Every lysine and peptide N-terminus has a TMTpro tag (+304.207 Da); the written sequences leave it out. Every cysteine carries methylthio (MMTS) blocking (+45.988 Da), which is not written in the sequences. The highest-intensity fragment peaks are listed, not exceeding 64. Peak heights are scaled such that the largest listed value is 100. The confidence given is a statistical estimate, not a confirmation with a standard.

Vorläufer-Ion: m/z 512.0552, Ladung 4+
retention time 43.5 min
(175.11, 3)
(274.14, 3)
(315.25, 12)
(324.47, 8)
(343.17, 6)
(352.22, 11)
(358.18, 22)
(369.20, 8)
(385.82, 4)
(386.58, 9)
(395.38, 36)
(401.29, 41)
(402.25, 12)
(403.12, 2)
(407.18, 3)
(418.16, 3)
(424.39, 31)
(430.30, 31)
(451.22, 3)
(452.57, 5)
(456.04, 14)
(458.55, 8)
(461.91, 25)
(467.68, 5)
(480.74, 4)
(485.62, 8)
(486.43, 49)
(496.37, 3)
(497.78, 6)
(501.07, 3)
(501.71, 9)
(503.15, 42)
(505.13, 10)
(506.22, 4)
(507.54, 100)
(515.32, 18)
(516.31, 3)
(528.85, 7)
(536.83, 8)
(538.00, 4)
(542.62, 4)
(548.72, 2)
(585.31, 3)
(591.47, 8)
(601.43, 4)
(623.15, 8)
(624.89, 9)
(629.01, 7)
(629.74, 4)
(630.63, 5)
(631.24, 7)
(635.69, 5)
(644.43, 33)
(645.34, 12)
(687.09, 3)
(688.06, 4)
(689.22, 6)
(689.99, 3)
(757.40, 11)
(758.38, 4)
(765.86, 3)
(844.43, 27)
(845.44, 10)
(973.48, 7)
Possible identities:
#1 KPHTESLELQVR, 99%
Modified residues: only the fixed ones
Calculated monoisotopic mass: 2044.1926 Da
Bonds covered: 9 of 11
Protein: Extended synaptotagmin-1 (ESYT1, Q9BSJ8)
Protein positions: 855-866
Precursor neutral mass: 2044.192 Da
Fragment matches: y1 (175.11), y2 (274.14), y3 (402.25), y3 M+1 (403.12), b6+++ (430.30), b3++ (486.43), precursor-H2O++++ (507.54), y4 (515.32), y4 M+1 (516.31), b4++ (536.83), b10+++ (591.47), y5 (644.43), y5 M+1 (645.34), y6 (757.40), y6 M+1 (758.38), y7 (844.43), y7 M+1 (845.44), y8 (973.48)

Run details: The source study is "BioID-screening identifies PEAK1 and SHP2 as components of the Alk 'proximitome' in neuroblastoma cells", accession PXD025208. Organism(s): Homo sapiens. The sample: strain: neuroblastoma cell line expressing inducible ALK-BirA*; material: cells; extract: streptavidin pull-down of biotinylated proteins. Proteolytic enzyme: trypsin. Mass spectrometer Orbitrap Fusion Lumos, fragmentation CID. Fragments were measured at unit resolution, so match them within 0.5 m/z.